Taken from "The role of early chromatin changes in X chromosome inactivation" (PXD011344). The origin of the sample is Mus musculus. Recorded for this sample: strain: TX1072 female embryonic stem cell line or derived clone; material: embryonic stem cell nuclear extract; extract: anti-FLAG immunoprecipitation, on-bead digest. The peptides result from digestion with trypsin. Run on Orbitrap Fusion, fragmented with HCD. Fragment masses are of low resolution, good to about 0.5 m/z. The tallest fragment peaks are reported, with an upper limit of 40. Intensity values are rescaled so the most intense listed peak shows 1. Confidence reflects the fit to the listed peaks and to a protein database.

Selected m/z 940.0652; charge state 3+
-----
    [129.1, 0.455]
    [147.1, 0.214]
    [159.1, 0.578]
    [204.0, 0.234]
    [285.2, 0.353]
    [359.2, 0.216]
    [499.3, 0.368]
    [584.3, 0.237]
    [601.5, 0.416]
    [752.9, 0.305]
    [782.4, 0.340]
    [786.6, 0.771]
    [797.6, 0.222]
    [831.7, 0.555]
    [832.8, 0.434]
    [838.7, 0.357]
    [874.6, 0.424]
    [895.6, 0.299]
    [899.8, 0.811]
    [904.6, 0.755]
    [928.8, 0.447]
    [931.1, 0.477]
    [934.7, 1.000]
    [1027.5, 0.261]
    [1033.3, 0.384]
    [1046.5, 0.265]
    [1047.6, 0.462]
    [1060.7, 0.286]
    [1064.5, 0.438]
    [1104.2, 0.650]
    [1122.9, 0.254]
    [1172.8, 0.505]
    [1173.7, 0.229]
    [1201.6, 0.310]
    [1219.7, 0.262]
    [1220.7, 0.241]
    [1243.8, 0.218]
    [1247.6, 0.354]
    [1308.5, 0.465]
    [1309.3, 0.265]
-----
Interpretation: NSSWHSEGTGGFPSWHMNNSNGNWK
Confidence: 90%
Could also be: none
Modified residues: none | Calculated mass: 2817.1739 Da | Precursor mass error: -0.0 ppm | Backbone bonds with an ion: 8 of 24 | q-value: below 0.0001 | Measured neutral mass: 2817.174 Da
Explained peaks:
  786.6 y13^2
  1104.2 y20^2
  159.1 Imm-W
  1172.8 y21^2
  129.1 y1-H2O
  1064.5 y9
  601.5 y10^2
  1247.6 b12
  782.4 y21^3
  1201.6 y10
  1060.7 y19^2
  1046.5 y9-H2O
  584.3 a5
  1243.8 b23^2
  147.1 y1